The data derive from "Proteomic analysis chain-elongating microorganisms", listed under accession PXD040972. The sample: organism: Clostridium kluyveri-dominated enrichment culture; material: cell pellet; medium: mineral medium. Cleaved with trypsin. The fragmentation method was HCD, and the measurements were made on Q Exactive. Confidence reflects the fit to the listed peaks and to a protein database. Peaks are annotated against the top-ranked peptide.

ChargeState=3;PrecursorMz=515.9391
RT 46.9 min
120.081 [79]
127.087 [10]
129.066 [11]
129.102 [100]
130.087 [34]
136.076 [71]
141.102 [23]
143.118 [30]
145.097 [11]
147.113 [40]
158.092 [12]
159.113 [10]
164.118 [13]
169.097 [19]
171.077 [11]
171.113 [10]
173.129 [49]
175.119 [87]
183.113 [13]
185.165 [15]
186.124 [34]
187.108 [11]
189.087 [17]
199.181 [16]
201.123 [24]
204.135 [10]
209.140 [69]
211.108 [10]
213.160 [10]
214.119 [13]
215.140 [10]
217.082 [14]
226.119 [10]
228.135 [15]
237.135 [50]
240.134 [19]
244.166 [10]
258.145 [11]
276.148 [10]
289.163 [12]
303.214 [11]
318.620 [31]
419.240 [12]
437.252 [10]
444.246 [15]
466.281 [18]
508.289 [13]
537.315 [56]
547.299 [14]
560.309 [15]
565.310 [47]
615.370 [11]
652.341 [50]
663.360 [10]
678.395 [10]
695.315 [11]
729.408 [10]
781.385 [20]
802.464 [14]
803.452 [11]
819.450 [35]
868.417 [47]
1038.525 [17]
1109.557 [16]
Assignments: 175.119 = y1 +R, 303.214 = y2 +K, 466.281 = y3 +Y, 537.315 = y4 +A, 652.341 = y5 +D, 781.385 = y6 +E, 868.417 = y7 +S, 1038.525 = y9 +GL, 1109.557 = y10 +A, 237.135 = b2 +HV, 437.252 = b4 +SI, 508.289 = b5 +A, 565.310 = b6 +G, 678.395 = b7 +L, 158.092 = y1-NH3, 419.240 = b4-H2O, 547.299 = b6-H2O, 209.140 = a2, 129.066 = internal-AG, 143.118 = internal-GL-CO, 159.113 = internal-VS-CO, 169.097 = internal-VS-H2O, 171.113 = internal-GL, 173.129 = internal-SI-CO, 183.113 = internal-SI-H2O, 187.108 = internal-VS, 189.087 = internal-SE-CO, 201.123 = internal-SI, 217.082 = internal-SE, 240.134 = internal-GLS-H2O, 258.145 = internal-GLS, 136.076 = imm(Y)
Top hit: HVSIAGLSEDAYKR
Confidence: 0.99
Chemical formula: C67H108N20O22
Precursor error: +0.5 ppm
Explained intensity: 57%
Neutral mass: 1544.795 Da